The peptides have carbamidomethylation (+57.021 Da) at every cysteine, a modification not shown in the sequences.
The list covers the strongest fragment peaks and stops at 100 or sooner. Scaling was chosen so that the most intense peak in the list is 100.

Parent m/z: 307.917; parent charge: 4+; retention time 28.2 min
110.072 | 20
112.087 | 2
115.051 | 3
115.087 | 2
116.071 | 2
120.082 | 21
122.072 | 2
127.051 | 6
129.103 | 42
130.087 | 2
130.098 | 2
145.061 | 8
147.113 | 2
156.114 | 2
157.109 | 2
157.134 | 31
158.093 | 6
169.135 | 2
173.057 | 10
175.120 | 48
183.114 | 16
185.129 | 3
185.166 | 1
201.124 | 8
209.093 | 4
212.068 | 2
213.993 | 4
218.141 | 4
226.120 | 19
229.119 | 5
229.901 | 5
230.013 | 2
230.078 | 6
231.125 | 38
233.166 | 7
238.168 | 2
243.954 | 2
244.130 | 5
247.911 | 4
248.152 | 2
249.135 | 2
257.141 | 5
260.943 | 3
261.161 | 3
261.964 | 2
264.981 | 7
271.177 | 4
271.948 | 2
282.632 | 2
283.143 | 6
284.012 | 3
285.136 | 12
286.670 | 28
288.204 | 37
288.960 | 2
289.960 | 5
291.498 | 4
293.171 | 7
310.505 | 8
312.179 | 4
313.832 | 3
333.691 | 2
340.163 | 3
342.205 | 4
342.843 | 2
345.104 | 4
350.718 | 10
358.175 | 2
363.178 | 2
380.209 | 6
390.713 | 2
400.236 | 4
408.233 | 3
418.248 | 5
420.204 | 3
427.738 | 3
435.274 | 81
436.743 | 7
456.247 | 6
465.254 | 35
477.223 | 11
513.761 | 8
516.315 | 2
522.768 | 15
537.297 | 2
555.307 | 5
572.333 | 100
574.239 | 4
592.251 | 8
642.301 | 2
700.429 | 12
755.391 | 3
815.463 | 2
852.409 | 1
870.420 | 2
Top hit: ALDGGN(+0.98)KHFLR
Probability correct: 99%
Competing matches: n/a
Mods: deamidation on N6
Intensity explained: 67%
Bonds covered: 9 of 10
Organism: Homo sapiens
Precursor neutral mass: 1227.639 Da
Stretches of unproven order: A1-L2
Fragment ions: 110.072 H immonium | 112.087 R-NH3 immonium | 115.051 internal GG | 120.082 F immonium | 145.061 internal DG-CO | 157.109 y1-H2O | 157.134 a2 | 158.093 y1-NH3 | 173.057 internal DG | 175.120 y1 | 185.129 b2 | 201.124 internal LD-CO | 218.141 y3++ | 229.119 internal LD | 230.078 internal DGG | 233.166 internal FL-CO | 244.130 internal N(+0.98)K | 257.141 internal HF-CO | 261.161 internal FL | 271.177 y2-NH3 | 285.136 internal HF | 286.670 y4++ | 288.204 y2 | 291.498 y7+++ | 310.505 y8+++ | 342.205 y5-NH3++ | 345.104 internal DGGN(+0.98) | 350.718 y5++ | 358.175 internal GGN(+0.98)K | 408.233 y6++ | 418.248 y3-NH3 | 435.274 y3 | 436.743 y7++ | 465.254 y8++ | 513.761 y9-H2O++ | 522.768 y9++ | 555.307 y4-NH3 | 572.333 y4 | 700.429 y5 | 815.463 y6

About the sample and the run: Species: Homo sapiens. Peptides were generated by digestion with trypsin. Tandem mass spectra were obtained by HCD.